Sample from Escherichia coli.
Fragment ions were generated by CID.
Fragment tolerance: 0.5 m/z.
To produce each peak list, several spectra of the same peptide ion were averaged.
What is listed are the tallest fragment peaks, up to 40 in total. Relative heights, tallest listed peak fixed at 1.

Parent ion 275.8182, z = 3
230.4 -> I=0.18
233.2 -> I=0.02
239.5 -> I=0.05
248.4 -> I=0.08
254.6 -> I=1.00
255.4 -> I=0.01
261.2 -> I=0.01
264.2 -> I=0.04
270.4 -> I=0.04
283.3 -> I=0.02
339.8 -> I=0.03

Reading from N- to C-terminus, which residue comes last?
The residue is arginine (R).

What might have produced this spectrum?
M[Oxidation]IGVHPR, high, 90%

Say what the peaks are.
mz,ion
254.6,y(4)^2+
339.8,y(6)^2+

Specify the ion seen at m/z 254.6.
The ion at m/z 254.6 is y(4)^2+, corresponding to the last 4 residues (VHPR), charge 2+.